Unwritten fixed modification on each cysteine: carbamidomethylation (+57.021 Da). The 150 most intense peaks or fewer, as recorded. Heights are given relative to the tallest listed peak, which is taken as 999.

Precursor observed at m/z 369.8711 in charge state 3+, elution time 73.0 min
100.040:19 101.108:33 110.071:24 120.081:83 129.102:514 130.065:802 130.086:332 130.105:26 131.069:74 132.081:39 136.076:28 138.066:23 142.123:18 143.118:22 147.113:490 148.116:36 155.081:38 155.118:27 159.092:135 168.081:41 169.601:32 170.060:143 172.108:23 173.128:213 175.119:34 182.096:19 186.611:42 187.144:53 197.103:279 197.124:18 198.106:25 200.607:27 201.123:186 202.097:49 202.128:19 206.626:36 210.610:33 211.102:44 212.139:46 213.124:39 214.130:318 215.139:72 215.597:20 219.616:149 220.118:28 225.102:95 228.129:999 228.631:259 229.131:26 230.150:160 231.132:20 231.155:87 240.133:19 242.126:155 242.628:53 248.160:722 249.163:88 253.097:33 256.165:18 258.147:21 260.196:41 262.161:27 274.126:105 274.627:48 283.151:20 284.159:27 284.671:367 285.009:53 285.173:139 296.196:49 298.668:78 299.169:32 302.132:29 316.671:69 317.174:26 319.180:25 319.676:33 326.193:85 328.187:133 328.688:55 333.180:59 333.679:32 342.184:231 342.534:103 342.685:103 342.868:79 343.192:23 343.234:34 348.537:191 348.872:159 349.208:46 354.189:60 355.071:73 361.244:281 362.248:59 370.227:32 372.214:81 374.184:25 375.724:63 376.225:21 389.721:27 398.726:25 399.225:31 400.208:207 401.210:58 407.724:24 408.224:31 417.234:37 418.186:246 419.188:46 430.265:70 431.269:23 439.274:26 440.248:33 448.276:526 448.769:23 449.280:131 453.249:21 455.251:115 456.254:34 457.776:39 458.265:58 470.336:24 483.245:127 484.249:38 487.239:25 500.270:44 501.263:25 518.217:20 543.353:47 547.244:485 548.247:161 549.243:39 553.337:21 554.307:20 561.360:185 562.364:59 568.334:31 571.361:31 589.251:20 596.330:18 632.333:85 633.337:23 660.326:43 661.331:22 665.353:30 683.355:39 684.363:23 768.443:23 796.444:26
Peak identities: 147.113: y1+ +K, 248.160: y2+ +T, 361.244: y3+ +L, 448.276: y4+ +S, 561.360: y5+ +L, 214.130: b2+ +GR, 400.208: b3+ +W, 200.607: b3++, 547.244: b4+ +M(ox), 274.126: b4++, 660.326: b5+ +L, 374.184: b6++ +S, 129.102: y1-H2O+, 130.086: y1-NH3+, 230.150: y2-H2O+, 231.132: y2-NH3+, 343.234: y3-H2O+, 430.265: y4-H2O+, 543.353: y5-H2O+, 197.103: b2-NH3+, 483.245: b4-CH4SO+, 596.330: b5-CH4SO+, 796.444: b7-CH4SO+, 372.214: a3+, 632.333: a5+, 348.537: prec-CH4SO+++, 101.108: immonium K, 159.092: immonium W, 130.105: y1-H2O+ isotope, 148.116: y1+ isotope, 198.106: b2-NH3+ isotope, 249.163: y2+ isotope, 274.627: b4++ isotope, 348.872: prec-CH4SO+++ isotope, 349.208: prec-CH4SO+++ 2nd isotope, 362.248: y3+ isotope, 401.210: b3+ isotope, 431.269: y4-H2O+ isotope, 449.280: y4+ isotope, 484.249: b4-CH4SO+ isotope, 548.247: b4+ isotope, 562.364: y5+ isotope, 633.337: a5+ isotope, 661.331: b5+ isotope
Interpretation: GRWM(ox)LSLTK (firm, 99%)
Modifications: oxidation on M4
Error: +0.7 ppm
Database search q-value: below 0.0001
Protein: 2',3'-cyclic-nucleotide 3'-phosphodiesterase (Cnp, P16330)
Organism: Mus musculus

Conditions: This one is from Mus musculus. Sample details: genotype: wild type; material: forebrain; extract: integral membrane fraction (carbonate-extracted); time: adult. Proteolytic enzyme: trypsin.